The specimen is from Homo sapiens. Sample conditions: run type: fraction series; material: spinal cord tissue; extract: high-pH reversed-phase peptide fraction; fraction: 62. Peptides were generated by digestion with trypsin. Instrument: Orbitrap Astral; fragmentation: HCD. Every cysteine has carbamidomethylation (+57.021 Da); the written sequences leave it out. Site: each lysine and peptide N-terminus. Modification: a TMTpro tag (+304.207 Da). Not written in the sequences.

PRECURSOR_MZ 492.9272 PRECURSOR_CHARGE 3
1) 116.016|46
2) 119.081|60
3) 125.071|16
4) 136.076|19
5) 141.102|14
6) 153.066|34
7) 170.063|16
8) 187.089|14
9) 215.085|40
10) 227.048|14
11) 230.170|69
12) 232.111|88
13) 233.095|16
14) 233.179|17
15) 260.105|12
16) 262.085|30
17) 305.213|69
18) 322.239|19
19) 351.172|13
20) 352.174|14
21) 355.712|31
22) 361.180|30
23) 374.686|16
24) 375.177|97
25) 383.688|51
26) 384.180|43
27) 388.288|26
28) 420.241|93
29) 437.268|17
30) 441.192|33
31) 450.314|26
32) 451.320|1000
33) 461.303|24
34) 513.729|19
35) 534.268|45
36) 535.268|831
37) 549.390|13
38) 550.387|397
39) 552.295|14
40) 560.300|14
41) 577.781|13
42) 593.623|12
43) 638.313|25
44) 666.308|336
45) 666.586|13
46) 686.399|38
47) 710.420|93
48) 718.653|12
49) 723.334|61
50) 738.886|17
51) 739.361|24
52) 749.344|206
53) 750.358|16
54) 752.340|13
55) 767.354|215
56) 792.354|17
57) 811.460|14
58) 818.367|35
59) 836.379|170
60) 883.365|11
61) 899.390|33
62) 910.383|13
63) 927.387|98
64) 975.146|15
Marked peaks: {"451.32": "y1 +K", "550.39": "y2 +V", "710.42": "y3 +C", "355.71": "y3++", "811.46": "y4 +T", "420.24": "b1 +D", "535.27": "b2 +D", "666.31": "b3 +M", "767.35": "b4 +T", "927.39": "b5 +C", "749.34": "b4-H2O", "638.31": "a3", "739.36": "a4", "899.39": "a5", "738.89": "parent++", "215.09": "internal MT-H2O", "232.11": "internal CV-CO", "233.10": "internal MT", "260.11": "internal CV", "262.09": "internal TC", "305.21": "intact tag"}
Leading candidate: DDMTCVK
ID confidence: 99%
Modified residues: only the fixed ones; Molecular formula: C49[13C]14H107N11[15N]4O20S2; Calculated monoisotopic mass: 1475.7609 Da; Mass error: -0.8 ppm; Intensity explained: 74%; Bonds covered: 6 of 6; Protein: 4-trimethylaminobutyraldehyde dehydrogenase (ALDH9A1, P49189); Residues: 383-389; Stretches of unproven order: none